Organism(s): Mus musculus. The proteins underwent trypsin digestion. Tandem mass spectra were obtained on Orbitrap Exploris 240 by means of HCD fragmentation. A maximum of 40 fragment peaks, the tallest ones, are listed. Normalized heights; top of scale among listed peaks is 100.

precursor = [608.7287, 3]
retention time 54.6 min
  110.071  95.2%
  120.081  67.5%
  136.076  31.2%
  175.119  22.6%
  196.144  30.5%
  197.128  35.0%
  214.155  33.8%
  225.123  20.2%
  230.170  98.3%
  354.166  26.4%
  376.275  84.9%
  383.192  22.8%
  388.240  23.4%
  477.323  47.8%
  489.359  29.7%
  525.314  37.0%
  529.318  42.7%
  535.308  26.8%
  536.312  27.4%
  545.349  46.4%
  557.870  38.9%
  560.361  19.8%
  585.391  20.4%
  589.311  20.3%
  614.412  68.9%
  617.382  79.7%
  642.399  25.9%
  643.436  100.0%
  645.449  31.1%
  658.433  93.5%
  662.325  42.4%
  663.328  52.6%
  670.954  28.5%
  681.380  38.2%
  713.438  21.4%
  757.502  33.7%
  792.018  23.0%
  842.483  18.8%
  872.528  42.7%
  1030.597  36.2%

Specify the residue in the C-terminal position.
Residue: lysine (K).

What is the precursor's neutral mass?
First m/z − 1.00728, then × 3: 1823.164 Da.

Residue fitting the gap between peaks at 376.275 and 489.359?
Measured gap 113.084 versus residue mass 113.084: a match to leucine or isoleucine (L/I).

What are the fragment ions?
y1 at 376.275, y2 at 489.359, y4 at 643.436, y6++ at 557.870, y7++ at 614.412, y8++ at 670.954, y10++ at 792.018, b2-NH3 at 225.123, b3-NH3 at 354.166, a2 at 214.155, int LNK[+229.1629] at 585.391, intact tag at 230.170

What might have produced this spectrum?
QLELILNK[+229.1629]PGLK[+229.1629]
ID confidence: 99%
Other possibilities: -